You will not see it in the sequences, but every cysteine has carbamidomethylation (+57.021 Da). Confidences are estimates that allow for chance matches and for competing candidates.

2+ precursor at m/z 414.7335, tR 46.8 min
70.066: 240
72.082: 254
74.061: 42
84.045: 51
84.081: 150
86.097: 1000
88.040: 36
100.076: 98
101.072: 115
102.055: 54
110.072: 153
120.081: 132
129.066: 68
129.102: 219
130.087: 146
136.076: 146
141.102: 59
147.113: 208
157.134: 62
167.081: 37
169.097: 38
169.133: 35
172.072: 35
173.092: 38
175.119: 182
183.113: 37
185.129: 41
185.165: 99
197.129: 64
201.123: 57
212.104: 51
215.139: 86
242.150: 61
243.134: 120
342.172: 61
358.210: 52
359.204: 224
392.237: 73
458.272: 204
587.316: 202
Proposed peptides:
* GALEVPSR - 98%
Elemental formula: C35H61N11O12; Calculated monoisotopic mass: 827.4501 Da; Error: +2.8 ppm; Bonds covered: 5 of 7; Residues the ladder does not order: G1-A2, P6-S7
Matched peaks: 70.066 is immonium P; 72.082 is immonium V; 84.045 is immonium E-18; 86.097 is immonium L/I; 101.072 is a2; 102.055 is immonium E; 129.066 is b2; 157.134 is internal-AL-28; 169.133 is internal-VP-28; 175.119 is y1; 185.129 is internal-AL; 197.129 is internal-VP; 215.139 is internal-LE-28; 242.150 is b3; 243.134 is internal-LE; 359.204 is y3; 458.272 is y4; 587.316 is y5

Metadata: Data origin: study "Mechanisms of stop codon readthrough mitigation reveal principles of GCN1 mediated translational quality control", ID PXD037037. Organisms in this study: Caenorhabditis elegans and Homo sapiens. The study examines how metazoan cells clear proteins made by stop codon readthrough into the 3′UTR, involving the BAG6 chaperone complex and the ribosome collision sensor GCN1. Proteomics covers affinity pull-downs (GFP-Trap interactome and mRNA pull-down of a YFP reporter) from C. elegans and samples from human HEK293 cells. The protease used was trypsin. Which instrument and fragmentation? Q Exactive HF and HCD.